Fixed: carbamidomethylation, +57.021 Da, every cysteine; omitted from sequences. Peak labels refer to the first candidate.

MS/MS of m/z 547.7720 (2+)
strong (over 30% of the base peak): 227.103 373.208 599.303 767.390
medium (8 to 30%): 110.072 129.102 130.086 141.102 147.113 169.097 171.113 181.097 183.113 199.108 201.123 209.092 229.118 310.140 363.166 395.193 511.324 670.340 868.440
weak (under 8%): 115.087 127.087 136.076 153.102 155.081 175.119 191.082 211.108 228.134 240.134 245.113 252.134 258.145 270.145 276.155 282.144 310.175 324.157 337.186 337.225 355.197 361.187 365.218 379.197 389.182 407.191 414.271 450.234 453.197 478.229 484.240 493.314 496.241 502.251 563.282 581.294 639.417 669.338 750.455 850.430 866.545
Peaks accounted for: 147.113 (y1); 276.155 (y2); 373.208 (y3); 502.251 (y4); 599.303 (y5); 670.340 (y6); 767.390 (y7); 868.440 (y8); 227.103 (b2); 496.241 (b5); 129.102 (y1-18); 130.086 (y1-17); 258.145 (y2-18); 355.197 (y3-18); 484.240 (y4-18); 581.294 (y5-18); 850.430 (y8-18); 209.092 (b2-18); 310.140 (b3-18); 407.191 (b4-18); 478.229 (b5-18); 199.108 (a2); 141.102 (PA-28 internal); 169.097 (PA internal); 252.134 (TPA-18 internal); 270.145 (TPA internal); 324.157 (PEP internal); 395.193 (PAPE internal); 453.197 (PEPE internal)
ID: EPTPAPEPEK
Reliability: confident
PTMs: none | Precursor mass error: +0.3 ppm | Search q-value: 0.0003 | Precursor neutral mass: 1093.529 Da | Order not shown by the fragments: E1-P2

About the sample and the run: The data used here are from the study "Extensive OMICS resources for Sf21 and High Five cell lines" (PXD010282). Species listed for the study: Spodoptera frugiperda and Trichoplusia ni. Conditions of this sample: strain: Sf21; material: cells; extract: tryptic peptides, high pH reversed-phase prefractionated; method: MaxQuant Andromeda peak list, HCD FTMS. The peptides result from digestion with trypsin. Processing: isotope clusters collapsed and converted to charge 1; other peaks left as measured.